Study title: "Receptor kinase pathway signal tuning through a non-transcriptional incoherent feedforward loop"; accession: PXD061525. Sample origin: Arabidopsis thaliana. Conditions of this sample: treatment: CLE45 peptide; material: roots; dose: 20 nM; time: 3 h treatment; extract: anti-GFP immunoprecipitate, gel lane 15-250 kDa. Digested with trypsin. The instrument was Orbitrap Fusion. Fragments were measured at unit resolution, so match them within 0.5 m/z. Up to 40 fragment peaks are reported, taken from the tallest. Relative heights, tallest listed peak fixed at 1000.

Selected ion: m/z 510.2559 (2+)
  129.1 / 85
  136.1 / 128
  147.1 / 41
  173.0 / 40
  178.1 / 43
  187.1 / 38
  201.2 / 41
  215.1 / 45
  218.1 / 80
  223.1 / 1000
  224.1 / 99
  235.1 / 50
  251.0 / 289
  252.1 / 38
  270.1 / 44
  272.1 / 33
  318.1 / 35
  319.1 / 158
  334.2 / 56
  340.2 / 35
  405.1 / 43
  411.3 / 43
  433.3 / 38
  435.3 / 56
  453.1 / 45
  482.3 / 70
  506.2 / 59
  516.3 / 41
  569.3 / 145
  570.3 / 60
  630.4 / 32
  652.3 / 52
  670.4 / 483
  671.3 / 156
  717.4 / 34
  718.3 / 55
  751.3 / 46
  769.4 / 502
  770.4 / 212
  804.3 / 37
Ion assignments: 147.1 [y1 +K] | 218.1 [y2 +A] | 319.1 [y3 +T] | 482.3 [y4 +Y] | 569.3 [y5 +S] | 670.4 [y6 +T] | 769.4 [y7 +V] | 251.0 [b2 +SY] | 129.1 [y1-H2O] | 201.2 [y2-NH3] | 652.3 [y6-H2O] | 751.3 [y7-H2O] | 433.3 [b4-H2O] | 223.1 [a2] | 136.1 [imm. Y] | 570.3 [y5 M+1] | 671.3 [y6 M+1] | 770.4 [y7 M+1]
Proposed peptide: SYVTSYTAK, 0.99
Modifications: none
Calculated mass: 1018.4971 Da
Neutral mass: 1018.497 Da
Order taken from the database: S1-Y2